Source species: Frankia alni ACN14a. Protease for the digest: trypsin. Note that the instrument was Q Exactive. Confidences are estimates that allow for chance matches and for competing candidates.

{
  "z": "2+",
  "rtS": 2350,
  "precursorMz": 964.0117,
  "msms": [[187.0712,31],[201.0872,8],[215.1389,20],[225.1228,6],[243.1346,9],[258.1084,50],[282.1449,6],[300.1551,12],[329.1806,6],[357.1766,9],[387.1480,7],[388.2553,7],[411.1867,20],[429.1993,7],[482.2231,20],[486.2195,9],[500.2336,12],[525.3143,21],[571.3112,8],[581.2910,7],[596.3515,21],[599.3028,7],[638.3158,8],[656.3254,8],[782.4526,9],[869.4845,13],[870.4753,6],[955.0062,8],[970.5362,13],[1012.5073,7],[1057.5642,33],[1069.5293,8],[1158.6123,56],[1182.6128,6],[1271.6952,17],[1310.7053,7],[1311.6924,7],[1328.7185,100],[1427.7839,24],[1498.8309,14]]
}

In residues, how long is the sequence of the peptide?
19 residues.

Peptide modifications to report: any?
The answer is no.

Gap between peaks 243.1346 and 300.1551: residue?
The observed gap, 57.0205, agrees with the residue mass of glycine (G), 57.0215.

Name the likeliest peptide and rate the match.
1. EIGEAVGLTSTSSVAHQLK, confident

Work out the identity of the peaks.
187.0712 [GE internal], 201.0872 [EA internal], 215.1389 [a2], 225.1228 [b2-H2O], 243.1346 [b2], 258.1084 [GEA internal], 282.1449 [b3-H2O], 300.1551 [b3], 357.1766 [GEAV internal], 388.2553 [y3], 411.1867 [b4-H2O], 429.1993 [b4], 482.2231 [b5-H2O], 500.2336 [b5], 525.3143 [y4], 571.3112 [a6], 581.2910 [b6-H2O], 596.3515 [y5], 599.3028 [b6], 638.3158 [b7-H2O], 656.3254 [b7], 782.4526 [y7], 869.4845 [y8], 955.0062 [precursor-H2O²⁺], 970.5362 [y9], 1057.5642 [y10], 1158.6123 [y11], 1271.6952 [y12], 1310.7053 [y13-H2O], 1311.6924 [y13-NH3], 1328.7185 [y13], 1427.7839 [y14], 1498.8309 [y15]

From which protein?
LexA repressor (lexA, Q0RDY1), residues 56 to 74.

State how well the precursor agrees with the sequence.
Referenced to the computed m/z of 964.0102, the error is +1.6 ppm.